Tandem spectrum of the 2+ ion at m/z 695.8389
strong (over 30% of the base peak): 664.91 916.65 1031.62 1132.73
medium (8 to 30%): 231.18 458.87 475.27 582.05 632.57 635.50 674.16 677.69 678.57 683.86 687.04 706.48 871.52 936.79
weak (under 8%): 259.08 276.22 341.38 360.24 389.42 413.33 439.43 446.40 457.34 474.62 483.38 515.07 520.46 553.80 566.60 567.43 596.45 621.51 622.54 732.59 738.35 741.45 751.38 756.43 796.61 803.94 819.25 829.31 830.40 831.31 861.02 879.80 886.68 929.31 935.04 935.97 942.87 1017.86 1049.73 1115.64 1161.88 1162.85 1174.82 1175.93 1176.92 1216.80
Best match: [+26.0157]-TMTDPIADMLTR
How sure: 70%
Close rivals: nothing close
Observed mass: 1389.663 Da
What each peak is: 231.18 = a2 | 276.22 = y2 | 360.24 = b3 | 389.42 = y3 | 457.34 = b4-H2O | 458.87 = y8++ | 475.27 = b4 | 520.46 = y4 | 632.57 = y11++ | 635.50 = y5 | 687.04 = parent-H2O++ | 706.48 = y6 | 756.43 = b7 | 871.52 = b8 | 916.65 = y8 | 1031.62 = y9 | 1132.73 = y10 | 1216.80 = b11

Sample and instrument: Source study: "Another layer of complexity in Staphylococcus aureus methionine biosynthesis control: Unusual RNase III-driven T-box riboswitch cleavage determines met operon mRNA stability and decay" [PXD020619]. The biological source of the sample is Staphylococcus aureus subsp. aureus str. Newman. Recorded for this sample: strain: Newman; material: cells; medium: chemically defined medium without methionine; treatment: methionine addition after methionine deprivation; dose: 10 mM methionine. Digestion was done with trypsin. The fragment scans are low resolution (about ±0.5 m/z).